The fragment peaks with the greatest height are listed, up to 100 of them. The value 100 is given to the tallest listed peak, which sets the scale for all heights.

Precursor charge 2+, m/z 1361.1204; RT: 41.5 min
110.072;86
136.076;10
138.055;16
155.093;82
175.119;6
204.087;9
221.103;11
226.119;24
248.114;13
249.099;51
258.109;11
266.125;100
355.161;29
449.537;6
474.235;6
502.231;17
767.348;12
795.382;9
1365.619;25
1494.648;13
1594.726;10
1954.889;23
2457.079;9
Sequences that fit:
1. HQPQEFPTYVEPTNEEIC(+57.02)EAFR (probable, 90%)
PTMs: carbamidomethylation on C18
Elemental formula: C120H173N31O40S
Calculated mass: 2720.2177 Da
Mass error: +3.1 ppm
Bonds covered: 6 of 21
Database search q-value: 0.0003
Order not shown by the fragments: H1-Q2, P3-F6, P7-V10, P12-E16, I17-F21
Interpreted peaks: 175.119 (y1 +R); 795.382 (y6); 1365.619 (y11); 1494.648 (y12 +E); 1954.889 (y16); 266.125 (b2 +HQ); 767.348 (b6); 248.114 (b2-18); 249.099 (b2-17); 226.119 (QP internal); 258.109 (QE internal); 355.161 (PQE internal); 502.231 (PQEF internal); 110.072 (immonium H); 136.076 (immonium Y)

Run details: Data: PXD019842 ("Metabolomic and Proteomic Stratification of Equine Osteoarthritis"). The sample analysed here came from Equus caballus. Sample conditions: material: synovial fluid; extract: native (no depletion). Protease: trypsin. Acquisition instrument: Q Exactive.